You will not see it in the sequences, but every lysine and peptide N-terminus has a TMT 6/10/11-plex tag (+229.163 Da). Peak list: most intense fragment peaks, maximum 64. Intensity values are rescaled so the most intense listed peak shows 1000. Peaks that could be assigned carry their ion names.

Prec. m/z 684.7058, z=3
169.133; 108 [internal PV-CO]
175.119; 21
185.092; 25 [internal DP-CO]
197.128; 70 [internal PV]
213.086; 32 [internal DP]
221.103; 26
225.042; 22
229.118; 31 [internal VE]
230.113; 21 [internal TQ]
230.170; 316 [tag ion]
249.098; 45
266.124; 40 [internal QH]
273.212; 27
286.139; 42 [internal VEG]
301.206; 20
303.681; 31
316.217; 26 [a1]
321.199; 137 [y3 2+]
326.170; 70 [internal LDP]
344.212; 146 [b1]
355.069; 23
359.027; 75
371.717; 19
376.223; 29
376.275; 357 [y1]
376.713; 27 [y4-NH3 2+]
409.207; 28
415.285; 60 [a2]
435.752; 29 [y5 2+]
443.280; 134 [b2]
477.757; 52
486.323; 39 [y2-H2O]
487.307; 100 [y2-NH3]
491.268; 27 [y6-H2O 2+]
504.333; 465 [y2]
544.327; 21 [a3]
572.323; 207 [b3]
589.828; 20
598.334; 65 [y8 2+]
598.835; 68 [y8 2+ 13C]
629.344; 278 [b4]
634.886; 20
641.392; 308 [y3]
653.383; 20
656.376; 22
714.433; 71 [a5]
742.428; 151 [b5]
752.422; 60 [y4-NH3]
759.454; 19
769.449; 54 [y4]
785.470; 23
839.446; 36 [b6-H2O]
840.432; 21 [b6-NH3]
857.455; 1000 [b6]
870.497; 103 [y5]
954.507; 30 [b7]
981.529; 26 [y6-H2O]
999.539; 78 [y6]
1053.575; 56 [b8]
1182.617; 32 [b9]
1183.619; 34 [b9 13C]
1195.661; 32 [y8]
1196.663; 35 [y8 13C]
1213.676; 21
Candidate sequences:
* NVEGLDPVETQHQK: 99%
Calculated mass: 2051.1053 Da
Error: -4.7 ppm
Cleavages seen: 13 of 13
From protein: DNA-directed RNA polymerase II subunit RPB2 (Polr2B, P08266)
Protein's organism: Drosophila melanogaster
Precursor neutral mass: 2051.096 Da
Order taken from the database: none

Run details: Species of origin: Drosophila melanogaster. Experimental condition: run type: fraction series; strain: w1118; material: thorax (skeletal muscle), male; mixed conditions: age 1 week and 8 weeks; fraction: 4. The protease used was trypsin. Tandem mass spectra were obtained on Orbitrap Fusion by means of HCD fragmentation.